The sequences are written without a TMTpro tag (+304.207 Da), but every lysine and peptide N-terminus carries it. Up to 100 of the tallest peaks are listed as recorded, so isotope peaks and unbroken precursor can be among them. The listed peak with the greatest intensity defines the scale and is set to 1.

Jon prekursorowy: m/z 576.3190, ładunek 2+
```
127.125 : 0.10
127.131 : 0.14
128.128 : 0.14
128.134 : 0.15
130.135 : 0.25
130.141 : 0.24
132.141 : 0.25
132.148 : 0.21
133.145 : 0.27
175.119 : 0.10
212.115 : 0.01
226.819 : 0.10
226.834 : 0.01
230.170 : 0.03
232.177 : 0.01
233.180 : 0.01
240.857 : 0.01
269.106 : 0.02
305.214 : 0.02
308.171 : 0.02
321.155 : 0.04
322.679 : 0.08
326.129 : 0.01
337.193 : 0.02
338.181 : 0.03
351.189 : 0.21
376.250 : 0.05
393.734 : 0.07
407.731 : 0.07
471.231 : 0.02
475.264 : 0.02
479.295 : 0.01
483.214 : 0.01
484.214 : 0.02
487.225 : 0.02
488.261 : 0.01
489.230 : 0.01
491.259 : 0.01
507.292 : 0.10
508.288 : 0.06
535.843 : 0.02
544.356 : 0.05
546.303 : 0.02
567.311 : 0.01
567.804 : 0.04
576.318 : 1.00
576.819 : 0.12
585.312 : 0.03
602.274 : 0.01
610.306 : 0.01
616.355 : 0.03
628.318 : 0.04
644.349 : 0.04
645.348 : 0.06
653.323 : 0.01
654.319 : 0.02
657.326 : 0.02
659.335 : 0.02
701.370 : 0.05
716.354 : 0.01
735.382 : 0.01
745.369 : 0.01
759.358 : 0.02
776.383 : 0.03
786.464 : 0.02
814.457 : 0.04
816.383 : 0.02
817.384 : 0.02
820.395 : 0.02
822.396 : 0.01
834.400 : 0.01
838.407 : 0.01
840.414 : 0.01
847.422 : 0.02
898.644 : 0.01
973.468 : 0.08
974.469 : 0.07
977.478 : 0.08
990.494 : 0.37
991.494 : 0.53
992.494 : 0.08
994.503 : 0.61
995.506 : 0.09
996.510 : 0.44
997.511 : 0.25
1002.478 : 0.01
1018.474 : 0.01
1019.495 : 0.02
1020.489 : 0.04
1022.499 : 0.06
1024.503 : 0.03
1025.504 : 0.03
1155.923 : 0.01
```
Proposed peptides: {"AMHGLYR": "99%"}
Formula: C45[13C]7H83N13[15N]2O12S
Precursor mass error: -0.6 ppm
From protein: Large ribosomal subunit protein uL6 (rplF, Q6MJ27)
Position in protein: 64-70
Taxon: Bdellovibrio bacteriovorus
Measured neutral mass: 1150.623 Da
Order taken from the database: none
Assigned peaks: 127.125 reporter ion; 127.131 reporter ion; 128.128 reporter ion; 128.134 reporter ion; 130.135 reporter ion; 130.141 reporter ion; 132.141 reporter ion; 132.148 reporter ion; 133.145 reporter ion; 175.119 y1+; 305.214 cleaved tag; 308.171 HGL internal; 321.155 y2-NH3+; 326.129 MHG internal; 338.181 y2+; 351.189 b4++; 376.250 b1+; 407.731 b5++; 471.231 HGLY internal; 479.295 a2+; 491.259 y4-NH3+; 507.292 b2+; 508.288 y4+; 567.311 parent-H2O++; 567.804 parent-NH3++; 576.318 parent++; 576.819 parent++ 13C; 616.355 a3+; 628.318 y5-NH3+; 644.349 b3+; 645.348 y5+; 701.370 b4+; 759.358 y6-NH3+; 776.383 y6+; 786.464 a5+; 814.457 b5+

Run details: Sampled organism(s): Bdellovibrio bacteriovorus HD100. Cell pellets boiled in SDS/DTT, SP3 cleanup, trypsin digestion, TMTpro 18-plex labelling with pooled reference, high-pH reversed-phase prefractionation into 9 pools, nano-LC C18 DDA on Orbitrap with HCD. Sample details: strain: HD100 and K-12 MG1655; material: cell pellet; genotype: wild type; medium: Ca/HEPES buffer. Protein cleavage by trypsin. Spectra from Orbitrap Fusion Lumos.